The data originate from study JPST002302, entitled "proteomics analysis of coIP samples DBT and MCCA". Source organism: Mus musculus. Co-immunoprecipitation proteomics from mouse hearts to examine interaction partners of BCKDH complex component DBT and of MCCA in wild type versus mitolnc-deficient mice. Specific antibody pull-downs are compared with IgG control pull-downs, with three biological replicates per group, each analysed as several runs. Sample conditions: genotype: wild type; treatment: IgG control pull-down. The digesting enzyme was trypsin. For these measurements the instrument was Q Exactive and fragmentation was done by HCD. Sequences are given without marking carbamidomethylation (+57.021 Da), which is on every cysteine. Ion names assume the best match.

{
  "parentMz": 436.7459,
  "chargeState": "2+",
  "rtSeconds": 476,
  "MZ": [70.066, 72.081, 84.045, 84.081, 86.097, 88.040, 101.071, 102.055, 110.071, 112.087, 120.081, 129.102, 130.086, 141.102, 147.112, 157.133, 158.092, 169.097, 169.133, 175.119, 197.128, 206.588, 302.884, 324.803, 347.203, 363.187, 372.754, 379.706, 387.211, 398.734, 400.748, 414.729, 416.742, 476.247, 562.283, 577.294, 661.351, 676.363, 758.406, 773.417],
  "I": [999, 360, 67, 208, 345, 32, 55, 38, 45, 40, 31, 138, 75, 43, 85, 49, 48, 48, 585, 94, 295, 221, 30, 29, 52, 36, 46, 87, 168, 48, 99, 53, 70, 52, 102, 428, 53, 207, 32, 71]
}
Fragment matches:
175.119  y1 +R
347.203  y3 +AT
476.247  y4 +Q(+0.98)
577.294  y5 +T
676.363  y6 +V
773.417  y7 +P
387.211  y7^2
197.128  b2 +VP
158.092  y1-NH3
169.133  a2
70.066  imm. P
72.081  imm. V
112.087  imm. R-NH3
Sequence: VPVTQ(+0.98)ATR, 0.99
PTMs: deamidation on Q5
Chemical formula: C37H65N11O13
Error: +1.0 ppm
Explained intensity: 61%
Source protein: Protein transport protein Sec23A (Sec23a, Q01405)
Species: Mus musculus
Residues whose order the peaks leave open: A6-T7